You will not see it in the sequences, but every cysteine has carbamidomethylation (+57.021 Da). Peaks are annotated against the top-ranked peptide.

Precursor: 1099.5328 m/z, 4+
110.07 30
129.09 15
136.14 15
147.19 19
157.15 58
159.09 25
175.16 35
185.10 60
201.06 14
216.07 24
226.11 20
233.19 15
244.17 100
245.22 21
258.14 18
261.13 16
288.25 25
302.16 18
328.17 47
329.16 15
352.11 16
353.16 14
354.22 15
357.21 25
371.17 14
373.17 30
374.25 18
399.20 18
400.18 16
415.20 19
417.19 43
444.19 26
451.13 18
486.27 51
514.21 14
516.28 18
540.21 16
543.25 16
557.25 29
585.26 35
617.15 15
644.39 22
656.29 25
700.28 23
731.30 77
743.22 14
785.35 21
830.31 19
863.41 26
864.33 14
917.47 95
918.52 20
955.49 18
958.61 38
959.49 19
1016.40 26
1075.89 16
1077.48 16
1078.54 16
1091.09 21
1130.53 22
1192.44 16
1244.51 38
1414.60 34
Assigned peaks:
110.07,H immonium
129.09,y1-H2O
136.14,Y immonium
147.19,y1
157.15,a2
185.10,b2
226.11,y2-H2O
244.17,y2
357.21,y3
700.28,y7
863.41,y8
864.33,y8 isotope
958.61,y17²⁺
1077.48,y10
1192.44,y11
Peptide candidates: {"ALSQFM[Oxidation]LDLHTEQHGYSENYVPYLVNHDTLYGTGQLPK": "90%"}
Calculated monoisotopic mass: 4394.0954 Da
Matched intensity: 28%
Bond coverage: 9 of 37
Observed mass: 4394.102 Da

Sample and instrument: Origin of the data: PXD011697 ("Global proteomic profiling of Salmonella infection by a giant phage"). Sample from Salmonella phage SPN3US. The sample: material: cells; medium: M9CA medium with glucose. Protease: trypsin. The peptides were measured on Orbitrap Fusion Lumos. Fragment m/z values are accurate only to about 0.5.